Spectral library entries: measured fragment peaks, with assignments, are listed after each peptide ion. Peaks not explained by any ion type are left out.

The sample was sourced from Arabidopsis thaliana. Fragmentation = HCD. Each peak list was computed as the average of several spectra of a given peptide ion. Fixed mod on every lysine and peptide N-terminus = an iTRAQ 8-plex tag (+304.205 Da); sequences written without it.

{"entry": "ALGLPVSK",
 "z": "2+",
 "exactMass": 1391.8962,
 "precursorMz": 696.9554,
 "ms2": [[284.159, 0.08, "int PVS"], [305.209, 0.16, "cleaved tag"], [348.251, 0.13, "a_1"], [376.246, 1.00, "b_1"], [451.314, 0.17, "y_1"], [461.335, 0.11, "a_2"], [489.329, 0.24, "b_2"], [538.348, 0.17, "y_2"], [546.351, 0.66, "b_3"], [631.442, 0.18, "a_4"], [659.438, 0.22, "b_4"], [734.465, 0.19, "y_4"]]}
Est. probability: 99%